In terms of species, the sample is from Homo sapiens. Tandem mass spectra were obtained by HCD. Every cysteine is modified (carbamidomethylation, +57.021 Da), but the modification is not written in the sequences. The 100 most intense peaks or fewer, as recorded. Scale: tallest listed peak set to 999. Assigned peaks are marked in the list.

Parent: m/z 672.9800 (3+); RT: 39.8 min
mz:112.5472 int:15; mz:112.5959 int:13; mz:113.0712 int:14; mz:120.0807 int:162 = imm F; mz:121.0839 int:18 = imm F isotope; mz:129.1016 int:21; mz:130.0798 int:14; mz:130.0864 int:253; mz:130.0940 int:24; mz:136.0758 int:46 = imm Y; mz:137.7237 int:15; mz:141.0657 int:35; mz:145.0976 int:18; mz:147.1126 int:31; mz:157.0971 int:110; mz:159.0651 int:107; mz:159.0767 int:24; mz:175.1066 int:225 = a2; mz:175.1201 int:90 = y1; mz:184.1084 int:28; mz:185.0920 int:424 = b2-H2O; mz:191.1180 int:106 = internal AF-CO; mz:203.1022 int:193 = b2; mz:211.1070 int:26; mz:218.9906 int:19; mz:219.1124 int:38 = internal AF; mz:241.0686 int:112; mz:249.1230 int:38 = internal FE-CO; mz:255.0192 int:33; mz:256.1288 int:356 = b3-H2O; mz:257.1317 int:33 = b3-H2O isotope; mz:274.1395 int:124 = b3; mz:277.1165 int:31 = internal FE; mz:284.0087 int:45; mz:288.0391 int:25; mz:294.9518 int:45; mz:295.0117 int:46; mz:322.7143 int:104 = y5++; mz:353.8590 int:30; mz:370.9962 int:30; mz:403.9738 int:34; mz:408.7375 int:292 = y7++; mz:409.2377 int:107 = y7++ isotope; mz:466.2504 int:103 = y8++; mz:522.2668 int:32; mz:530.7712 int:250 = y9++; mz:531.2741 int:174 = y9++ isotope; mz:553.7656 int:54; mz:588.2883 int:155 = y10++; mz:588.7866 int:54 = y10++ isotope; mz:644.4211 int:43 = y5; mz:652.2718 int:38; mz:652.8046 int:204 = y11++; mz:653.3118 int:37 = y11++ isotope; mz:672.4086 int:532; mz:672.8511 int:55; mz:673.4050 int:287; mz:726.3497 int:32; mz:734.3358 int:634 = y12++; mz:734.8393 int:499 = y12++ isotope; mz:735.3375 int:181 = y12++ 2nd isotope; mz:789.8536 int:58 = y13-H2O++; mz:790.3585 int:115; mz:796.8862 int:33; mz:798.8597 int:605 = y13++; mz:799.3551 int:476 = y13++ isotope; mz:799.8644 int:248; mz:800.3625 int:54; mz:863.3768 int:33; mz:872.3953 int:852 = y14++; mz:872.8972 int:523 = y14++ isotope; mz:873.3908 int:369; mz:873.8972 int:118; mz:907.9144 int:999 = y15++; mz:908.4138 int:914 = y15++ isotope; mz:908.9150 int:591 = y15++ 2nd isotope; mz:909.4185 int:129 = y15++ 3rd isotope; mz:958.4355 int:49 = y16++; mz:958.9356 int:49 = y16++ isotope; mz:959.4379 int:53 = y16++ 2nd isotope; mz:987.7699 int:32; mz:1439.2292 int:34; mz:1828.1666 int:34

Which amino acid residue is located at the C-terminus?
R, that is, arginine.

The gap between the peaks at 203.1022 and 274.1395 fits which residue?
gap=71.0373; residue=alanine (A); residue mass=71.0371

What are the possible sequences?
TTAFEYEDEDGDRITVR (0.90)